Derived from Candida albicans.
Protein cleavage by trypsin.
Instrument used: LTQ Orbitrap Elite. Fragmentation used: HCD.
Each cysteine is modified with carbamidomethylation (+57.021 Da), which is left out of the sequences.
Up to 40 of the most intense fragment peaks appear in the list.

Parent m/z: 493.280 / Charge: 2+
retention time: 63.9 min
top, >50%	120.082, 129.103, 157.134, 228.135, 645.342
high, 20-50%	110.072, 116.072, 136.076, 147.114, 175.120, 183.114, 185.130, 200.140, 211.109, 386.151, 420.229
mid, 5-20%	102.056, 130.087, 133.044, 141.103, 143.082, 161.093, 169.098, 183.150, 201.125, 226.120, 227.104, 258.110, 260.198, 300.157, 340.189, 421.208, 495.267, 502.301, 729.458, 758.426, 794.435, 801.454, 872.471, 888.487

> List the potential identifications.
INLPQCLK
How sure: 0.99

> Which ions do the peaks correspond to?
129.103 is y1-H2O; 130.087 is y1-NH3; 133.044 is imm. C(cam); 147.114 is y1; 200.140 is a2; 211.109 is b2-NH3; 228.135 is b2; 260.198 is y2; 386.151 is internal-PQC; 420.229 is y3; 645.342 is y5; 758.426 is y6; 872.471 is y7

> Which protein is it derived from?
SPX domain-containing inorganic phosphate transporter (PHO87, A0A1D8PDP9), residues 520 to 527.

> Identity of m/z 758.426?
For m/z 758.426, the assignment is y6: the last 6 residues (LPQCLK), charge 1+.